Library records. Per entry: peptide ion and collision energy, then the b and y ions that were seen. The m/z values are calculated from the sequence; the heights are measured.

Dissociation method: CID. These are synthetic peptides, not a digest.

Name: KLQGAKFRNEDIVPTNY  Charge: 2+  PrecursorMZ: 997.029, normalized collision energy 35
296.124 3 y2
397.172 2 y3
494.225 43 y4
593.293 7 y5
626.398 2 b6
644.344 2 b11²⁺
700.886 5 b12²⁺
706.377 1 y6
750.420 31 b13²⁺
798.946 6 b14²⁺
849.470 5 b15²⁺
876.439 1 y15²⁺
906.492 23 b16²⁺
929.568 2 b8
932.981 5 y16²⁺
1043.611 1 b9
1172.653 6 b10
1220.591 3 y10
1287.680 18 b11
1367.659 5 y11
1400.765 15 b12
1495.754 2 y12
1499.833 100 b13
1623.812 2 y14

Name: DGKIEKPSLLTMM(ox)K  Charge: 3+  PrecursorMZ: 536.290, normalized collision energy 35
213.098 2 y3²⁺
294.148 5 y2
301.151 9 b3
320.164 2 y5²⁺
384.716 7 b7²⁺
414.235 18 b4
425.189 7 y3
428.232 5 b8²⁺
468.748 42 y8²⁺
484.774 7 b9²⁺
526.236 45 y4
543.277 15 b5
591.840 4 b11²⁺
597.317 15 y10²⁺
639.320 24 y5
653.859 100 y11²⁺
657.360 7 b12²⁺
671.372 20 b6
717.907 4 y12²⁺
730.878 13 b13²⁺
752.404 9 y6
839.437 7 y7
855.457 2 b8
936.489 22 y8

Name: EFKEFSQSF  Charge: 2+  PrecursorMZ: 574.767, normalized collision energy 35
166.086 12 y1
253.118 44 y2
277.118 4 b2
381.177 9 y3
405.213 4 b3
436.711 4 y7²⁺
448.711 1 b7²⁺
468.209 47 y4
492.227 100 b8²⁺
510.245 3 y8²⁺
534.256 4 b4
615.277 10 y5
681.324 14 b5
744.320 13 y6
768.356 3 b6
872.415 13 y7
896.415 13 b7
983.447 12 b8

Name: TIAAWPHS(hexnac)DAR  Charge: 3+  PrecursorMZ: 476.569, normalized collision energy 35
215.139 13 b2
246.156 4 y2
286.176 1 b3
443.207 3 y6²⁺
536.246 4 y7²⁺
571.765 3 y8²⁺
591.775 1 b9²⁺
607.283 100 y9²⁺
663.826 1 y10²⁺
885.406 1 y6

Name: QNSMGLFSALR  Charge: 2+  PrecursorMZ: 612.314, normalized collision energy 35
243.109 6 b2
288.203 9 y2
297.174 3 y5²⁺
330.141 3 b3
359.240 24 y3
446.272 61 y4
447.747 12 y8²⁺
461.181 3 b4
491.263 3 y9²⁺
593.341 100 y5
706.425 18 y6
763.446 73 y7
865.387 6 b8
894.487 15 y8
981.519 24 y9
1049.508 3 b10

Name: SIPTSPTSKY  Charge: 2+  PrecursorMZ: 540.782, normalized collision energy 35
182.081 1 y1
201.123 3 b2
440.724 100 y8²⁺
450.245 2 b9²⁺
595.309 2 y5
682.341 2 y6
880.441 13 y8
899.483 2 b9

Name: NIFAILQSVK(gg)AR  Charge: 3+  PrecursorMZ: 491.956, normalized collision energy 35
228.134 8 b2
246.156 1 y2
337.701 1 y5²⁺
375.203 2 b3
401.730 1 y6²⁺
458.272 2 y7²⁺
514.814 2 y8²⁺
550.333 5 y9²⁺
614.856 2 b10²⁺
623.867 100 y10²⁺
674.394 2 y5

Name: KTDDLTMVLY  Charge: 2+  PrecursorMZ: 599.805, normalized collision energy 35
182.081 19 y1
295.165 43 y2
394.234 7 y3
403.192 1 b7²⁺
452.726 36 b8²⁺
460.204 2 b4
509.268 80 b9²⁺
525.274 7 y4
573.288 13 b5
626.322 6 y5
674.336 10 b6
739.406 1 y6
805.376 21 b7
904.444 100 b8
1017.529 85 b9